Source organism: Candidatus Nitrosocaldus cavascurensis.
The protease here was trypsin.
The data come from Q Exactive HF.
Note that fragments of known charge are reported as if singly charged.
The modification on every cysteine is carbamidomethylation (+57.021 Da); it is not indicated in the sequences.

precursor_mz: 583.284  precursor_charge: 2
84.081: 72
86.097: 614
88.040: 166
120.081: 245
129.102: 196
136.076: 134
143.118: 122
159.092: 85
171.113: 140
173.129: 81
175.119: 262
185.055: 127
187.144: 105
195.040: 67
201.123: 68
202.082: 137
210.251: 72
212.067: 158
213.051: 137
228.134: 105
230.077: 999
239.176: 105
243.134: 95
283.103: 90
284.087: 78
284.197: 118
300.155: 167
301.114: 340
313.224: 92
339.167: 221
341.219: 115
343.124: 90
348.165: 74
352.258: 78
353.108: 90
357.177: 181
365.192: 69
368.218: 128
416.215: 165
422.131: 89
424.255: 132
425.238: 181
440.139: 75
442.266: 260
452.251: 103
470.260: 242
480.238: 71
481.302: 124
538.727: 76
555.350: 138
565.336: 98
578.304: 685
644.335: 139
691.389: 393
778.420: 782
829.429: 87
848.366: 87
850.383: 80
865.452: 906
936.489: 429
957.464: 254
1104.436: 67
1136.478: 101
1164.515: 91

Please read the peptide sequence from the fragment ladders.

With m/z 583.284 and charge 2+, the precursor has a neutral mass of 1164.553 Da.

In the y series, reading runs from the C-terminus and begins at water plus a proton (19.018):
y1 175.119: +156.101 = R
y2 365.192: +190.073 = W(+3.99)
y4 578.304: +213.112 = maybe G + R, or N + V; order not shown
y5 691.389: +113.085 = L/I
y6 778.420: +87.031 = S
y7 865.452: +87.032 = S
y8 936.489: +71.037 = A
What remains between the final y ion and the whole peptide (MH+)? 229.07 = maybe D + N; order not shown

b series, read from the N-terminus, beginning at a proton (1.007):
b2 230.077: +229.070 = maybe D + N; order not shown
b3 301.114: +71.037 = A

So far the sequence reads [229.070 Da]ASSL[213.112 Da]W[Trp->Kynurenin]R, with masses in place of the unread parts. I and L are not distinguished.

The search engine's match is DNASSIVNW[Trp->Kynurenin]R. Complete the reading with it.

- DN: calculated 229.070, observed 229.070
- VN: calculated 213.111, observed 213.112
Peptide mass: 1164.552 Da (calculated).

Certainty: probable, 90%
Marked peaks:
m/z 175.119: y1+ +R
m/z 365.192: y2+ +W[Trp->Kynurenin]
m/z 578.304: y4+ +VN
m/z 691.389: y5+ +I
m/z 778.420: y6+ +S
m/z 865.452: y7+ +S
m/z 936.489: y8+ +A
m/z 230.077: b2+ +DN
m/z 301.114: b3+ +A
m/z 348.165: y2-NH3+
m/z 212.067: b2-H2O+
m/z 213.051: b2-NH3+
m/z 283.103: b3-H2O+
m/z 284.087: b3-NH3+
m/z 88.040: a1+
m/z 202.082: a2+
m/z 173.129: int. SI-CO
m/z 201.123: int. SI
m/z 86.097: immonium L/I
m/z 159.092: immonium W